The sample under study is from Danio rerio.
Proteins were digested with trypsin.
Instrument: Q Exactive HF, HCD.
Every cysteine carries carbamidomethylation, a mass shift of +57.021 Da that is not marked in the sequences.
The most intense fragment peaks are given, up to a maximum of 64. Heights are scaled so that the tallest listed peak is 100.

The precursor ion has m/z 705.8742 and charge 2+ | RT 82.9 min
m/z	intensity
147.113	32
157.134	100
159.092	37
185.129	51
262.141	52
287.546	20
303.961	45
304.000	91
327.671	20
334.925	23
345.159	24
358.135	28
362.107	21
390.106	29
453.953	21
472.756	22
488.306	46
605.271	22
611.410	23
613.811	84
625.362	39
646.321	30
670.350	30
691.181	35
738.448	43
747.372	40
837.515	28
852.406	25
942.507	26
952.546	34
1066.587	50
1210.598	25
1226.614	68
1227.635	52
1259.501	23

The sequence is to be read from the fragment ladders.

The 2+ precursor at m/z 705.8742 corresponds to a neutral mass of 1409.734 Da.

y ladder, starting at 19.018 for water plus a proton, read from the C-terminus:
y1 147.113: +128.095 = K
y2 262.141: +115.028 = D
y4 488.306: +226.165 = tentatively L/I + L/I
y5 625.362: +137.056 = H
y6 738.448: +113.086 = L/I
y7 837.515: +99.067 = V
y8 952.546: +115.031 = D
y9 1066.587: +114.041 = N
y10 1226.614: +160.027 = C(+57.02)
Last y -> MH+ (whole peptide): 184.13 = a gap, perhaps A + L/I

The b ladder begins at 1.007 (a proton) and is read from the N-terminus:
b2 185.129: +184.122 = a gap, perhaps A + L/I
b3 345.159: +160.030 = C(+57.02)

That gives <184.122>CNDVLH<226.165>DK; these steps do not settle the rest. I and L are not distinguished.

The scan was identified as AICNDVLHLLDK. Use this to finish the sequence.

AI weighs 184.121, for the gap of 184.122.
LL weighs 226.168, for the gap of 226.165.
The whole peptide comes to 1409.734 Da, against 1409.734 measured.

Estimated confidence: firm, 99%
Assignments: 147.113 is y1; 157.134 is a2; 185.129 is b2; 262.141 is y2; 345.159 is b3; 390.106 is int(CND); 488.306 is y4; 613.811 is y10 2+; 625.362 is y5; 670.350 is y11 2+; 738.448 is y6; 837.515 is y7; 952.546 is y8; 1066.587 is y9; 1226.614 is y10